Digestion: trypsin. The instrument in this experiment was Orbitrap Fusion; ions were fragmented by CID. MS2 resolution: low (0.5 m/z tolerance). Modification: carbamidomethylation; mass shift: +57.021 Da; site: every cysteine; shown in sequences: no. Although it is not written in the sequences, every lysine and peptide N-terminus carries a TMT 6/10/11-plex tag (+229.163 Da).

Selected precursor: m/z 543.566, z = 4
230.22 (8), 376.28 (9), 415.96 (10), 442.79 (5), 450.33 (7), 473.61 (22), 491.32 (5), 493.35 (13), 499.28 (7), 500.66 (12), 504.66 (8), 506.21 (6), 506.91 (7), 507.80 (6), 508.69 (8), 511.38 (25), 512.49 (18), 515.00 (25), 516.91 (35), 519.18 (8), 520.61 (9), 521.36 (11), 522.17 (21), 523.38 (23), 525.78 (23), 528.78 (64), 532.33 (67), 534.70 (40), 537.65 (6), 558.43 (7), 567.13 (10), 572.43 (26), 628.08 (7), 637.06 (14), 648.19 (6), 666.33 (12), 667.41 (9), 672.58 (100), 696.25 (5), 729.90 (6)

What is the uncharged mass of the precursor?
2170.235 Da, from (m/z − 1.00728) × 4.

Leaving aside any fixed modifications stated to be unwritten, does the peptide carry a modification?
No reportable modification.

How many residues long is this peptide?
A total of 12 residues.

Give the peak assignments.
376.28	y1
415.96	y3++
450.33	b5++
515.00	b6++
528.78	y5++
558.43	b7++
567.13	b10+++
572.43	y6++
637.06	y7++
729.90	y8++

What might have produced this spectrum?
RPETWESPEKPK
Confidence: confident